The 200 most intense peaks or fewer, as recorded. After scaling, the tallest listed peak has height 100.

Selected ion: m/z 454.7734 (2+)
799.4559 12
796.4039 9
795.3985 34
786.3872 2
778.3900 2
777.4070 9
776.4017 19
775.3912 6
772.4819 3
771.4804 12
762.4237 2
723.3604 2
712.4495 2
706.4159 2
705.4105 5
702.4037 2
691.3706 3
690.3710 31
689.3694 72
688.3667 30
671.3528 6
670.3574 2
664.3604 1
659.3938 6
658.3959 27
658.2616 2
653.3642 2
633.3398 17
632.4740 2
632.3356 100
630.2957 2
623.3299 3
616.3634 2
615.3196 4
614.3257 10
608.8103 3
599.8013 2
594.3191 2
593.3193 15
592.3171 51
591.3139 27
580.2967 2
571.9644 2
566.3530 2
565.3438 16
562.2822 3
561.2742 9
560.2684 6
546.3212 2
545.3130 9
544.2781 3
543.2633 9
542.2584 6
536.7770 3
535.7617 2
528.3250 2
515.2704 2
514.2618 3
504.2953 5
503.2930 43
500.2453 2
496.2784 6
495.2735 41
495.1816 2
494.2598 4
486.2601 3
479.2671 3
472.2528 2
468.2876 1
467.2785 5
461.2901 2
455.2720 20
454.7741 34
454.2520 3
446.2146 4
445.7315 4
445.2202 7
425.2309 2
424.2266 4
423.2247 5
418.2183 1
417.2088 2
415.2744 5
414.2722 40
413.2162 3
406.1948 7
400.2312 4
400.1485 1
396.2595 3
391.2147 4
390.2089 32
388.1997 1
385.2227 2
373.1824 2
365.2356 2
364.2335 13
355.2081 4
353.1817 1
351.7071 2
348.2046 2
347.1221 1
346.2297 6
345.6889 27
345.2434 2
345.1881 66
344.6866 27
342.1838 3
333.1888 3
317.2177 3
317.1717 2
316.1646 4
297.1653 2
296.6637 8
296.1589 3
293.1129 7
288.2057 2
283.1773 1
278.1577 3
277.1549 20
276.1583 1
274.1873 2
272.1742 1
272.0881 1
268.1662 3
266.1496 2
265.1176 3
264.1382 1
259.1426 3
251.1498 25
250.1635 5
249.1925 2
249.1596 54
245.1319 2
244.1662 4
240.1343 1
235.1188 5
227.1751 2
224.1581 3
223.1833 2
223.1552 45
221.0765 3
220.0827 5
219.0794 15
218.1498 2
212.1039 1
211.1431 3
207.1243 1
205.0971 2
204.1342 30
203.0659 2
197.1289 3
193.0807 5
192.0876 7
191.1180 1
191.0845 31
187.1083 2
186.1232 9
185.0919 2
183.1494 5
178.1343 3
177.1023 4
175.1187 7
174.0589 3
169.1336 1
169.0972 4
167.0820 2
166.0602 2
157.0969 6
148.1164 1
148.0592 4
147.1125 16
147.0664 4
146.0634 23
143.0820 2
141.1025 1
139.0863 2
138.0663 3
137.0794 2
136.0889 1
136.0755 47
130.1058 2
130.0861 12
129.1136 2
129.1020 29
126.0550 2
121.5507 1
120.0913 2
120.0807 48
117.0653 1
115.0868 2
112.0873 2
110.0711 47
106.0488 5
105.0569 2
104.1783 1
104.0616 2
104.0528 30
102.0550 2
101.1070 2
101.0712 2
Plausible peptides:
- HILMPIGK (confident)
Formula: C42H73N11O9S
Matched intensity: 29%
Bond coverage: 7 of 7
Neutral mass: 907.532 Da
Peak identities: 101.1070: immonium K, 104.0528: immonium M, 105.0569: immonium M M+1, 110.0711: immonium H, 129.1020: y1-H2O, 130.0861: y1-NH3, 130.1058: y1-H2O M+1, 147.1125: y1, 148.1164: y1 M+1, 186.1232: y2-H2O, 187.1083: y2-NH3, 204.1342: y2, 223.1552: a2, 224.1581: a2 M+1, 251.1498: b2, 268.1662: internal PIG, 296.6637: b5(2+), 297.1653: b5(2+) M+1, 317.2177: y3, 342.1838: internal LMP, 364.2335: b3, 365.2356: b3 M+1, 396.2595: y4-H2O, 414.2722: y4, 415.2744: y4 M+1, 454.7741: precursor(2+), 455.2720: precursor(2+) M+1, 467.2785: a4, 495.2735: b4, 496.2784: b4 M+1, 545.3130: y5, 546.3212: y5 M+1, 658.3959: y6, 659.3938: y6 M+1, 705.4105: b6, 706.4159: b6 M+1, 762.4237: b7, 771.4804: y7, 772.4819: y7 M+1
Likely also present: LYELGGTR (2+), giving 175.1187: y1, 277.1549: b2, 333.1888: y3, 390.2089: y4, 406.1948: b3, 503.2930: y5, 632.3356: y6, 795.3985: y7

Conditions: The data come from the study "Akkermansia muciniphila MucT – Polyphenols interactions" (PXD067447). The sample material stems from Akkermansia muciniphila ATCC BAA-835. Experimental condition: strain: MucT (ATCC BAA-835); material: cells; medium: basal medium; treatment: vehicle control; time: 21 h. The digest was prepared with trypsin. Instrument used: Orbitrap Exploris 480. Fragmentation used: HCD.